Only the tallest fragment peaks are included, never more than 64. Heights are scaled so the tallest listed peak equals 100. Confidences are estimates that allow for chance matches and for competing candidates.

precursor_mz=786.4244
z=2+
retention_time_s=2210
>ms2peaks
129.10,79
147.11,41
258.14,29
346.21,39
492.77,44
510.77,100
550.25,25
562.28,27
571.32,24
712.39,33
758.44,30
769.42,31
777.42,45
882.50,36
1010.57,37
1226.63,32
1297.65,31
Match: EREAILGIQSEAQK - 99%
Chemical formula: C66H114N20O24; Calculated mass: 1570.8315 Da; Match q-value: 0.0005
Interpreted peaks: 129.10 is y1-H2O; 147.11 is y1; 258.14 is y2-NH3; 346.21 is y3; 562.28 is y5; 712.39 is b6; 769.42 is b7; 777.42 is precursor-H2O++; 882.50 is b8; 1010.57 is b9; 1226.63 is b11; 1297.65 is b12

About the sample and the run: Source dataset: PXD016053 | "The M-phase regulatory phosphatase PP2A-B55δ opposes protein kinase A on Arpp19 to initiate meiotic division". Organism of origin: Xenopus laevis. Protease for the digest: trypsin. MS used: Q Exactive Plus.